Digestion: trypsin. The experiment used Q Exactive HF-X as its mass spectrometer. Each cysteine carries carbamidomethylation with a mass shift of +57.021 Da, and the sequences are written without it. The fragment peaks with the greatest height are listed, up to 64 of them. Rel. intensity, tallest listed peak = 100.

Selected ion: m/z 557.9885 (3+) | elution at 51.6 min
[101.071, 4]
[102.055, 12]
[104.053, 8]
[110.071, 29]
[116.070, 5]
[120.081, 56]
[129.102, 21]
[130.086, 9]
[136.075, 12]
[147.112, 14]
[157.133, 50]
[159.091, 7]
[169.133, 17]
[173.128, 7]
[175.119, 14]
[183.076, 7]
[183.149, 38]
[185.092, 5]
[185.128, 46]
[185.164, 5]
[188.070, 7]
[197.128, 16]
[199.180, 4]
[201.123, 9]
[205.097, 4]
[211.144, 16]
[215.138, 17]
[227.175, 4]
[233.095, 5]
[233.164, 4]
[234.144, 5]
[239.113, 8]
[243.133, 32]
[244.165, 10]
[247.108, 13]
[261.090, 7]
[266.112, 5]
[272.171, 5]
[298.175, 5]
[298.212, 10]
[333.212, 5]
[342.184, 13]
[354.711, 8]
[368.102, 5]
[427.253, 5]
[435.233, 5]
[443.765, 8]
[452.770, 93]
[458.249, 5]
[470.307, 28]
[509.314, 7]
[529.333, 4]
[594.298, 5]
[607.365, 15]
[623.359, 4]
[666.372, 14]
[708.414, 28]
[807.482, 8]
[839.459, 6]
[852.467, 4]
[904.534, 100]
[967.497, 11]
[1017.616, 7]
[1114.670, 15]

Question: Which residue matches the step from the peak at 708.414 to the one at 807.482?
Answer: Delta = 99.068; match: valine (V) (residue mass 99.068).

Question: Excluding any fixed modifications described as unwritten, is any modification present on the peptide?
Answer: No modification to report.

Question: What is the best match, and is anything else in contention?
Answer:
1. ALLEMPLPVTHPVVR (very strong, 99%)

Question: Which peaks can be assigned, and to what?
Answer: {"y1": 175.119, "y4": 470.307, "y5": 607.365, "y6": 708.414, "y6^2": 354.711, "y7": 807.482, "y8": 904.534, "y8^2": 452.770, "y9": 1017.616, "y9^2": 509.314, "y10": 1114.670, "y11^2": 623.359, "b2": 185.128, "b3": 298.212, "b4": 427.253, "y8-H2O^2": 443.765, "a2": 157.133, "int. PV-CO": 169.133, "int. VT-CO": 173.128, "int. PL-CO": 183.149, "int. PV": 197.128, "int. LL-CO": 199.180, "int. VT": 201.123, "int. PL": 211.144, "int. LE-CO": 215.138, "int. LL": 227.175, "int. EM-CO": 233.095, "int. TH": 239.113, "int. LE": 243.133, "int. EM": 261.090, "int. PVT": 298.175, "int. MPL": 342.184, "int. PVTH": 435.233, "immonium E": 102.055, "immonium M": 104.053, "immonium H": 110.071}

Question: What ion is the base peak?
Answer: The peak at m/z 904.534 is y8: the last 8 residues (PVTHPVVR), charge 1+.

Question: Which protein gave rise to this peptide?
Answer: Alpha-2-macroglobulin (A2M, Q7SIH1, Bos taurus), residues 1145 to 1159.

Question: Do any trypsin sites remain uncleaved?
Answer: None.

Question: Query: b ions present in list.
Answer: b2, b3 and b4.